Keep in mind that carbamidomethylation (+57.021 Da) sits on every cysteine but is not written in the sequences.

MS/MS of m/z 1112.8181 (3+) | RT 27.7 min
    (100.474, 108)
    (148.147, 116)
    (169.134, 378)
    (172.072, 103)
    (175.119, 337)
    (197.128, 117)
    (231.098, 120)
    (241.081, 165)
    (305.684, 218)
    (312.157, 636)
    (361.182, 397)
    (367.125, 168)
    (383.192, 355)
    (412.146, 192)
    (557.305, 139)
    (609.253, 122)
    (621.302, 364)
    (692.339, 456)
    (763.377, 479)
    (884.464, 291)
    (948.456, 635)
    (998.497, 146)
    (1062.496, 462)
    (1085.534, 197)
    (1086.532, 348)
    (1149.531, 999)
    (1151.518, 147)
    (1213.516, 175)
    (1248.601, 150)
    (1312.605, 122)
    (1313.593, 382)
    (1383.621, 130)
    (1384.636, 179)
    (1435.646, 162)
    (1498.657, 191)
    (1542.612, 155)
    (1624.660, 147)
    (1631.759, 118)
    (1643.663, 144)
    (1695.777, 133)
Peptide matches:
  EEGNPVASM[Oxidation]GHSEAETPVDAYSNGQAALM[Oxidation]GER | fairly high, 90%
Modified residues: oxidation on M9 and oxidation on M29; Chemical formula: C135H210N40O55S2; Theoretical neutral mass: 3335.4307 Da; Error: +0.5 ppm; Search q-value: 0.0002; Order not shown by the fragments: E1-V18, G24-Q25, L28-M29, G30-E31
Labelled peaks: y11 = 1149.531 | internal PVD = 312.157 | y9 = 948.456 | y7 = 763.377 | y10 = 1062.496 | y6 = 692.339 | y3 = 361.182 | internal PV-CO = 169.134 | y5 = 621.302 | internal PVDA = 383.192 | y1 = 175.119 | y11-CH4SO = 1085.534 | b4-H2O = 412.146 | y14 = 1498.657 | y13 iso1 = 1384.636 | b2-H2O = 241.081 | y12-CH4SO = 1248.601 | b16-H2O = 1624.660 | y10-CH4SO = 998.497 | y5-CH4SO = 557.305 | y13 = 1383.621 | y12 = 1312.605 | b6-NH3 = 609.253 | a2 = 231.098 | internal PV = 197.128 | internal GN = 172.072

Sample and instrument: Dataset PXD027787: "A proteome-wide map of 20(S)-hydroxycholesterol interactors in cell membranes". Species of origin: Mus musculus. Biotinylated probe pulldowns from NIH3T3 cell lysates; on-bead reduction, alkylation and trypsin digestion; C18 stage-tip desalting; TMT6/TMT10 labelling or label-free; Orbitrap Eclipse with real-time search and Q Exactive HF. Experimental condition: strain: NIH3T3; material: cell lysate; extract: biotinylated 20(S)-hydroxycholesterol probe pulldown. Enzymatic digestion was performed using trypsin. Tandem mass spectra were obtained by HCD.